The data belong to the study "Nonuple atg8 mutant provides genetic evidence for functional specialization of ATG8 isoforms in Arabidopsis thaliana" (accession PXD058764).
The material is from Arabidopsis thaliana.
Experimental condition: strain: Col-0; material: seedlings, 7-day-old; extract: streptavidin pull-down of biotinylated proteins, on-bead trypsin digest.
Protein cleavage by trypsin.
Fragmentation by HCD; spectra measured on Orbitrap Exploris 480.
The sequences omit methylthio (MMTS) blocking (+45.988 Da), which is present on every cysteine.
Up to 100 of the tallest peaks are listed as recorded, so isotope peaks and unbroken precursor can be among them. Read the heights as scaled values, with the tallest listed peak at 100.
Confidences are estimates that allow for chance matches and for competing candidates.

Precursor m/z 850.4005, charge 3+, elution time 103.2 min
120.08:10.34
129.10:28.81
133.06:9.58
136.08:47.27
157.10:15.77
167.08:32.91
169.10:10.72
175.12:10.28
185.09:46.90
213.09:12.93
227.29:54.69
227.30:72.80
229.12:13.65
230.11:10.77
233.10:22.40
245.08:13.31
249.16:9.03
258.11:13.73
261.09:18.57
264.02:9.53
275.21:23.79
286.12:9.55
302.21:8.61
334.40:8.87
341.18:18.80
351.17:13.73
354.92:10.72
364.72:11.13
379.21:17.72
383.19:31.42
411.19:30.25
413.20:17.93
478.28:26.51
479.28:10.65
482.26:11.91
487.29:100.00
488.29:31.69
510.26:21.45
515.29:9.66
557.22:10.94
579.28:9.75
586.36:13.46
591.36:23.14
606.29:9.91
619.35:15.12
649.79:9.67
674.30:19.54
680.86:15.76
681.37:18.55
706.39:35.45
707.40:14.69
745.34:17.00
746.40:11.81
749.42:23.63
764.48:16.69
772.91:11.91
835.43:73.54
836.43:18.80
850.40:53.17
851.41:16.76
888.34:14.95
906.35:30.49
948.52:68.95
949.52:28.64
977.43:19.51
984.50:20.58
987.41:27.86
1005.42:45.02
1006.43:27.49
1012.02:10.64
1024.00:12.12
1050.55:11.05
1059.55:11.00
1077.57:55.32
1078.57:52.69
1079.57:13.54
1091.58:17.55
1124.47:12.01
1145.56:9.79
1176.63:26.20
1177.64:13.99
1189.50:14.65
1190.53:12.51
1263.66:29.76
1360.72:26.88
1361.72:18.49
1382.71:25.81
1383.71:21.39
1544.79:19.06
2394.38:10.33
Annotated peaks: 175.12 y1 | 379.21 y3 | 478.28 y4 | 591.36 y5 | 706.39 y6 | 835.43 y7 | 948.52 y8 | 1077.57 y9 | 1176.63 y10 | 1263.66 y11 | 1360.72 y12 | 680.86 y12++ | 1544.79 y14 | 772.91 y14++ | 261.09 b2 | 906.35 b8 | 1005.42 b9 | 1189.50 b11 | 1059.55 y9-H2O | 888.34 b8-H2O | 987.41 b9-H2O | 233.10 a2 | 977.43 a9 | 413.20 EVPS internal | 120.08 F immonium | 479.28 y4 M+1 | 681.37 y12++ M+1 | 707.40 y6 M+1 | 836.43 y7 M+1 | 949.52 y8 M+1 | 1006.43 b9 M+1 | 1078.57 y9 M+1 | 1079.57 y9 M+2 | 1177.64 y10 M+1 | 1361.72 y12 M+1
Best match: EMASDKDEVPSPSVEIEDIVGFR
Posterior probability: 90%
Molecular formula: C109H173N27O41S | Calculated monoisotopic mass: 2548.2003 Da | Bonds covered: 14 of 22 | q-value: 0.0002